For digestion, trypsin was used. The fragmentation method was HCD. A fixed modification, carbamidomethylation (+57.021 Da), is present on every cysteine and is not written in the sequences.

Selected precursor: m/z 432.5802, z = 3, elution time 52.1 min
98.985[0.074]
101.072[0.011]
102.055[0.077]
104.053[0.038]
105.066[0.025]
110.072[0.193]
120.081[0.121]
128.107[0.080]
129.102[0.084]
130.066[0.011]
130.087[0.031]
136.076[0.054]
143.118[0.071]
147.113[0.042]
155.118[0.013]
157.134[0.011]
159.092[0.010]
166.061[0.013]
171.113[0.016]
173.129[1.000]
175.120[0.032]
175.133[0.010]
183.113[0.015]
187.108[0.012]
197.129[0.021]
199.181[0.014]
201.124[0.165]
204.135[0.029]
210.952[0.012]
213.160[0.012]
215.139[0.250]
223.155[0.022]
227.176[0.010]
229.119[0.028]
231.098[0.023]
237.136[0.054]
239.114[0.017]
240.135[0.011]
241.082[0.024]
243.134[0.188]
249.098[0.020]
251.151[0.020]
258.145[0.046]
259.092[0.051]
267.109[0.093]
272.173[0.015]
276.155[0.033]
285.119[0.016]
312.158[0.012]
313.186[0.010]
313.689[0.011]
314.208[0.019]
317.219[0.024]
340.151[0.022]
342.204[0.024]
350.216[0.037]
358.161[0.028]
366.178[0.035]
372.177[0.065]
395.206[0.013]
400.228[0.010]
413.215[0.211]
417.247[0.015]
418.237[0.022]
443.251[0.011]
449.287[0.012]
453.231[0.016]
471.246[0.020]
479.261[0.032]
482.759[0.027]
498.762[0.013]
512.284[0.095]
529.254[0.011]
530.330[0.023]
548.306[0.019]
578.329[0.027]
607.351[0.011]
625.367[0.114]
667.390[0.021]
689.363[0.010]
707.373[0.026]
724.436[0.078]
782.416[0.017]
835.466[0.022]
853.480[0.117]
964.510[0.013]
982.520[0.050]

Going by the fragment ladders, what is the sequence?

Precursor m/z 432.5802 at 3+ works out to 1294.719 Da neutral mass.

The y series is read from the C-terminus and starts from water plus a proton (19.018):
y1 147.113: +128.095 = K
y2 276.155: +129.042 = E
y3 413.215: +137.060 = H
y4 512.284: +99.069 = V
y5 625.367: +113.083 = L/I
y6 724.436: +99.069 = V
y7 853.480: +129.044 = E
y8 982.520: +129.040 = E
Spacing between the final y ion and MH+: 313.21 = a gap (residues unknown)

With a proton (1.007) as the starting point, the b ladder from the N-terminus reads:
b2 201.124: +200.117 = perhaps L/I + S, or T + V (order unknown)
b3 314.208: +113.084 = L/I
b4 443.251: +129.043 = E

The steps fix [200.117]LEEVLVHEK, where a mass stands for residues that they leave open. Mass does not tell L from I, so L stands for either.

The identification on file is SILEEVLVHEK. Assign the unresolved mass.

SI weighs 200.116, for the gap of 200.117.
Peptide mass: 1294.713 Da (calculated).

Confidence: high, 99%
Fragment annotation:
mz,ion
147.113,y1
276.155,y2
413.215,y3
512.284,y4
625.367,y5
313.186,y5++
724.436,y6
853.480,y7
982.520,y8
548.306,y9++
201.124,b2
314.208,b3
443.251,b4
129.102,y1-H2O
130.087,y1-NH3
258.145,y2-H2O
395.206,y3-H2O
607.351,y5-H2O
835.466,y7-H2O
418.237,y7-H2O++
964.510,y8-H2O
482.759,y8-H2O++
183.113,b2-H2O
173.129,a2
199.181,internal IL-CO
213.160,internal VL
215.139,internal LE-CO
227.176,internal IL
229.119,internal EV
231.098,internal EE-CO
237.136,internal VH
239.114,internal HE-CO
241.082,internal EE-H2O
243.134,internal LE
249.098,internal HE-H2O
259.092,internal EE
267.109,internal HE
340.151,internal EEV-H2O
342.204,internal EVL
350.216,internal LVH
358.161,internal EEV
366.178,internal VHE
372.177,internal LEE
449.287,internal VLVH
471.246,internal LEEV
479.261,internal LVHE
102.055,E immonium
110.072,H immonium